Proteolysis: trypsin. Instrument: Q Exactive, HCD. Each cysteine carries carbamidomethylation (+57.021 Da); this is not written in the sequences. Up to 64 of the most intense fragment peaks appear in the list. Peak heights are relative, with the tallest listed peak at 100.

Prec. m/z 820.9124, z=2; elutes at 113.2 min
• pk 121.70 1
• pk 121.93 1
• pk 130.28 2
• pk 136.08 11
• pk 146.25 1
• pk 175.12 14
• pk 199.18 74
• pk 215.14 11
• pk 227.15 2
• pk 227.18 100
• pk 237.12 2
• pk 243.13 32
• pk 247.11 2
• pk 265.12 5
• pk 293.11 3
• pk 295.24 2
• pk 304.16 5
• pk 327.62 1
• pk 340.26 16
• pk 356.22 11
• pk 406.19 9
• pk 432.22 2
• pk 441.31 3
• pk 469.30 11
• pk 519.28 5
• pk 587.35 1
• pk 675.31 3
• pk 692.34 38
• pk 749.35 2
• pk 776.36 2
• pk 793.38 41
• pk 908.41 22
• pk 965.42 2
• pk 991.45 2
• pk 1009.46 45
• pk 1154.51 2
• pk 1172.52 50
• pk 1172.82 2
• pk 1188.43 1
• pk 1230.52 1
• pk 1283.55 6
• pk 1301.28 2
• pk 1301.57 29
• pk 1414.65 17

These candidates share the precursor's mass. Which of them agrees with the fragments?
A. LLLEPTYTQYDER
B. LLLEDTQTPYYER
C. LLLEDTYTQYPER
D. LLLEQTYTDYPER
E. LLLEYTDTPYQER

Option E: LLLEYTDTPYQER. Number of matched b and y ions: 8 for A, 8 for B, 10 for C, 8 for D and 13 for E.

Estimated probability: 99%
Interpreted peaks:
- imm(Y), 136.08
- y1+, 175.12
- a2+, 199.18
- internal LE-CO, 215.14
- b2+, 227.18
- internal YT-CO, 237.12
- internal LE, 243.13
- internal YT-H2O, 247.11
- internal YT, 265.12
- internal EY, 293.11
- y2+, 304.16
- b3+, 340.26
- internal LLE, 356.22
- internal LEY, 406.19
- y3+, 432.22
- a4+, 441.31
- b4+, 469.30
- internal LLEY, 519.28
- y5-NH3+, 675.31
- y5+, 692.34
- y6-NH3+, 776.36
- y6+, 793.38
- y7+, 908.41
- y8-H2O+, 991.45
- y8+, 1009.46
- y9-H2O+, 1154.51
- y9+, 1172.52
- y10-H2O+, 1283.55
- y10+, 1301.57
- y11+, 1414.65